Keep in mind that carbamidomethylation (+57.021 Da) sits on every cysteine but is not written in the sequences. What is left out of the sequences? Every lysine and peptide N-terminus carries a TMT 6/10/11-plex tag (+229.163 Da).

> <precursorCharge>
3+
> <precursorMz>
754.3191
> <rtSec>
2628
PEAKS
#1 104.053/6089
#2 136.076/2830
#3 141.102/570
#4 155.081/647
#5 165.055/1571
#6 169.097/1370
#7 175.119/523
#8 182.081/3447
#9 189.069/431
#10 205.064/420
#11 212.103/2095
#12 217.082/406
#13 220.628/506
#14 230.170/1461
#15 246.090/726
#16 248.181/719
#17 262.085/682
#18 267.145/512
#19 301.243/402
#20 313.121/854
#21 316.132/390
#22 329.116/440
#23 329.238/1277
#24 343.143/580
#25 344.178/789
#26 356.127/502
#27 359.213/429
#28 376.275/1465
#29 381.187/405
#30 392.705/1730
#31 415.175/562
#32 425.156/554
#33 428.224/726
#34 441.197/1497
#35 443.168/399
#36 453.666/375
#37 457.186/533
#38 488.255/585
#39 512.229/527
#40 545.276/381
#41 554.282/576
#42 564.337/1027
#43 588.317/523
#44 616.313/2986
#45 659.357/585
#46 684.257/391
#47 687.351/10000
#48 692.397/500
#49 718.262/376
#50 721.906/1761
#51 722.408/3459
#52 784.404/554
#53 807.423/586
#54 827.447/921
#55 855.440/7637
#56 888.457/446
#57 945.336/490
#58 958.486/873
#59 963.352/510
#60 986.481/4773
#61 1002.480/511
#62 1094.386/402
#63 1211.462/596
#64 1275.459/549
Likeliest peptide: EEGAAPAMPGGMGGMGGMGGM[Oxidation]Y (prob. 30%) or EEGAAPAMPGGMGGMGGM[Oxidation]GGMY (prob. 25%) or EEGAAPAMPGGM[Oxidation]GGMGGMGGMY (prob. 25%) or EEGAAPAMPGGMGGM[Oxidation]GGMGGMY (prob. 20%)
Localization is not certain.
Protein's organism: Oceanidesulfovibrio marinus | Observed mass: 2259.935 Da
What each peak is (first sequence):
104.053  M immonium
136.076  Y immonium
141.102  internal-AP-CO
155.081  internal-PG
169.097  internal-AP
182.081  y1+
189.069  internal-GM
205.064  internal-GM[Oxidation]
212.103  internal-PGG
230.170  cleaved tag
246.090  internal-GGM
262.085  internal-GGM[Oxidation]
329.116  y2+
343.143  internal-MPGG
359.213  b1+
457.186  internal-PGGMGG
488.255  b2+
545.276  b3+
588.317  a4+
616.313  b4+
659.357  a5+
687.351  b5+
784.404  b6+
827.447  a7+
855.440  b7+
958.486  a8+
986.481  b8+
1211.462  y14-CH4SO+
1275.459  y14+

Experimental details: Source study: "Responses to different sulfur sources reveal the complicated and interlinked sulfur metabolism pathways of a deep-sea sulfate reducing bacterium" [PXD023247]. The sample material stems from Oceanidesulfovibrio marinus. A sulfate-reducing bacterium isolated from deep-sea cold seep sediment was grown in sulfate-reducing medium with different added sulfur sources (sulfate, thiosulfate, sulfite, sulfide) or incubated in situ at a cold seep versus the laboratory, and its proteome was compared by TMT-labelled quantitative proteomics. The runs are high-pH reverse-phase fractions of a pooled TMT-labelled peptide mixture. Proteins were proteolysed with trypsin. These are HCD spectra acquired on Q Exactive Plus.